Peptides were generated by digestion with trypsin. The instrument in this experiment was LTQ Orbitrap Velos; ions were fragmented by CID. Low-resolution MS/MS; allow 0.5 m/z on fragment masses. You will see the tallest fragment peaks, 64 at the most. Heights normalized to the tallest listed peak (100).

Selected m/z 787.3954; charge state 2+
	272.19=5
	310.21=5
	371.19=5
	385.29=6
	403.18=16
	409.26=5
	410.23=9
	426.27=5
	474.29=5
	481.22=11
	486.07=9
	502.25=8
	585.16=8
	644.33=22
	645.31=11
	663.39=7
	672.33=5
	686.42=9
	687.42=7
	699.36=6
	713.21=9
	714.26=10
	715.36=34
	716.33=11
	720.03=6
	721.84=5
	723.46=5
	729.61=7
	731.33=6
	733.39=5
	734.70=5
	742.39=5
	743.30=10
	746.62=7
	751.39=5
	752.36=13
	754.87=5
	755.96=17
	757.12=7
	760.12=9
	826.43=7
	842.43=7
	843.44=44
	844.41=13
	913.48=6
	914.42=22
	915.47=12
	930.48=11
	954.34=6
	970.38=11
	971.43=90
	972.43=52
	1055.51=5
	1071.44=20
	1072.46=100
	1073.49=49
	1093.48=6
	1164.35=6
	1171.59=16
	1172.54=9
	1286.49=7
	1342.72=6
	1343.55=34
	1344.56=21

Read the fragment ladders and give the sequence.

The neutral mass calculated from the precursor m/z 787.3954 and charge 2+ is 1572.776 Da.

Series: y; read from: C-terminus; start: water plus a proton (19.018):
y? 410.23: +391.21 = unidentified residues
y? 481.22: +70.99 = A
y? 644.33: +163.11 = Y
y? 715.36: +71.03 = A
y? 843.44: +128.08 = K/Q
y? 914.42: +70.98 = A
y? 971.43: +57.01 = G
y? 1072.46: +101.03 = T
y? 1171.59: +99.13 = V
y? 1286.49: +114.90 = D
y? 1343.55: +57.06 = G
Last y ion to MH+: 230.23 = a gap that could be D + D, or E + T, or M + V

Reading from the N-terminal end, the b series starts at a proton (1.007):
b? 403.18: +402.17 = unidentified residues
b? 502.25: +99.07 = V
b? 731.33: +229.08 = a gap that could be D + N, or K/Q + T
b? 930.48: +199.15 = a gap that could be A + K/Q
b? 1093.48: +163.00 = Y

Reading, N- to C-terminus: <230.23>GDVTGA(K/Q)AYA<391.21> (unresolved stretches are given as masses).

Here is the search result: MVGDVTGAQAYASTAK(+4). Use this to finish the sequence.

230.23 = MV (calculated 230.109)
391.21 = STAK(+4) (calculated 391.237)
The whole peptide comes to 1572.776 Da, against 1572.776 measured.

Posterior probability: 0.99
Explained peaks: 403.18 [b4]; 410.23 [y4]; 474.29 [a5]; 481.22 [y5]; 502.25 [b5]; 585.16 [b6-H2O]; 644.33 [y6]; 645.31 [y6 isotope]; 672.33 [y14²⁺]; 713.21 [b8-H2O]; 715.36 [y7]; 716.33 [y7 isotope]; 721.84 [y15²⁺]; 731.33 [b8]; 826.43 [y8-NH3]; 842.43 [b9-NH3]; 843.44 [y8]; 844.41 [y8 isotope]; 913.48 [b10-NH3]; 914.42 [y9]; 915.47 [y9 isotope]; 930.48 [b10]; 971.43 [y10]; 972.43 [y10 isotope]; 1055.51 [y11-NH3]; 1072.46 [y11]; 1073.49 [y11 isotope]; 1093.48 [b11]; 1171.59 [y12]; 1172.54 [y12 isotope]; 1286.49 [y13]; 1343.55 [y14]; 1344.56 [y14 isotope]